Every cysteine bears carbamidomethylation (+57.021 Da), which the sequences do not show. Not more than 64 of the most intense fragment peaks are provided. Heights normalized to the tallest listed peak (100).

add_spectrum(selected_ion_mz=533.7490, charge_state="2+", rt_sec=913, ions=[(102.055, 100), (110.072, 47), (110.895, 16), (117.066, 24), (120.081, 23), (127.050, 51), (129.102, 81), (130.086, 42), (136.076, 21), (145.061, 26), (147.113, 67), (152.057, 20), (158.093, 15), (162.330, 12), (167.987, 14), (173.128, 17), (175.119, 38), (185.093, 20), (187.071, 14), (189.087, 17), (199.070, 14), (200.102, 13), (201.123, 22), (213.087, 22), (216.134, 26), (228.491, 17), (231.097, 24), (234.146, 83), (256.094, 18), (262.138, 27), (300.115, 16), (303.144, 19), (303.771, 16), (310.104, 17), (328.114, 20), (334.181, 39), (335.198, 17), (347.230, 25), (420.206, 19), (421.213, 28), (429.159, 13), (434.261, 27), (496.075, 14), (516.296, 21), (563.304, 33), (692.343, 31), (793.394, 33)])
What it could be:
1. GSETEESLSK [firm]
Monoisotopic mass: 1065.4826 Da | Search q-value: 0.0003 | Protein: Guanylate kinase (oya, Q9VTB3) | Taxon: Drosophila melanogaster | Observed mass: 1065.483 Da
Peak identities: [(102.055, "E immonium"), (234.146, "y2"), (129.102, "y1-H2O"), (147.113, "y1"), (127.050, "b2-H2O"), (130.086, "y1-NH3"), (563.304, "y5"), (793.394, "y7"), (692.343, "y6"), (434.261, "y4"), (145.061, "b2"), (216.134, "y2-H2O"), (347.230, "y3"), (117.066, "a2"), (256.094, "b3-H2O")]

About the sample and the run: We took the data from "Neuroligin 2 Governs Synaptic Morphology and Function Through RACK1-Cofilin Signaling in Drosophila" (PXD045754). The sample derives from Drosophila melanogaster. Recorded for this sample: extract: affinity pull-down. For digestion, trypsin was used. Recorded with HCD fragmentation (instrument: Q Exactive).